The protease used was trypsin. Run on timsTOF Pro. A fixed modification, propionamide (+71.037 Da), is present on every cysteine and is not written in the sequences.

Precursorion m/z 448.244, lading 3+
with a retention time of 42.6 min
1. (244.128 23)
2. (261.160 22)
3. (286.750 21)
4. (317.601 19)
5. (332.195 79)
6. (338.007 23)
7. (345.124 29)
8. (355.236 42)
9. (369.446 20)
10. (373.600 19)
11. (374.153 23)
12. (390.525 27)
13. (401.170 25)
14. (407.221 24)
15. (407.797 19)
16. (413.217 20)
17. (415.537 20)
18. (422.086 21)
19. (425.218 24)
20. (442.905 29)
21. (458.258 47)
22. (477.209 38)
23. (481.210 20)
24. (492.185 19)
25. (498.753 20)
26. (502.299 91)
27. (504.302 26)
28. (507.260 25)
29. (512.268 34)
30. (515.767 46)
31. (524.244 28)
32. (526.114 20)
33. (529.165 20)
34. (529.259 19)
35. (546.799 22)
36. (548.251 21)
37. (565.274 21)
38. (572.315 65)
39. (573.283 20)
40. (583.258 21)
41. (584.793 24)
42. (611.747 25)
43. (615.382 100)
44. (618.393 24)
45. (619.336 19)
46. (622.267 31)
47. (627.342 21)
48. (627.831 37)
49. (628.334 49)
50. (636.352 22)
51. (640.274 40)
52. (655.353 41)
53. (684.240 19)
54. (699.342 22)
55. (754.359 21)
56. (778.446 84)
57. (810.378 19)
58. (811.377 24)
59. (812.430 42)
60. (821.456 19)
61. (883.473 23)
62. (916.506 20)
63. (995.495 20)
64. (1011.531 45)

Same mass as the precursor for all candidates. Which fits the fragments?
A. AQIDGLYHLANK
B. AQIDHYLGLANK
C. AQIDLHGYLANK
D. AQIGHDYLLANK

B.

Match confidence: high
Matched peaks:
m/z 244.128: y2-NH3
m/z 261.160: y2
m/z 332.195: y3
m/z 355.236: LGLA internal
m/z 458.258: y8²⁺
m/z 502.299: y5
m/z 507.260: y9-NH3²⁺
m/z 515.767: y9²⁺
m/z 548.251: b5-NH3
m/z 565.274: b5
m/z 572.315: y10²⁺
m/z 615.382: y6
m/z 627.342: y11-H2O²⁺
m/z 627.831: y11-NH3²⁺
m/z 628.334: y11-NH3²⁺ iso1
m/z 636.352: y11²⁺
m/z 778.446: y7
m/z 1011.531: b9